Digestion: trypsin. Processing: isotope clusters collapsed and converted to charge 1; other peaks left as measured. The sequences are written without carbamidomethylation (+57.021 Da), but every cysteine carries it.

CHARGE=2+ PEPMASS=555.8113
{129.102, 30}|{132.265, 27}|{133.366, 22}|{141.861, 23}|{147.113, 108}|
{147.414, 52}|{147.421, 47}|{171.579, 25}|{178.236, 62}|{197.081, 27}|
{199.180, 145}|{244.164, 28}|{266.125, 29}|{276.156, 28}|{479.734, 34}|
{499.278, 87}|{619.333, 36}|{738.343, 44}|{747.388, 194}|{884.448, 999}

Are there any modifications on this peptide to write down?
Modifications to report: none.

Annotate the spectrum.
mz,ion
147.113,y1
276.156,y2
619.333,y5
747.388,y6
884.448,y7
499.278,y8 2+
129.102,y1-H2O
199.180,a2
266.125,int(HQ)

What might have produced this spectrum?
IIHQETLEK
Estimated probability: 99%

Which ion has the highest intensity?
The signal at m/z 884.448 is annotated y7: the last 7 residues (HQETLEK), charge 1+.

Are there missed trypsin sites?
None were missed.

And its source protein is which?
Transforming acidic coiled-coil-containing protein 2-like (LOC113498922, A0A7E5W2Z2, Trichoplusia ni), residues 387 to 395.

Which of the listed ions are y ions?
y1, y2, y5, y6, y7 and y8.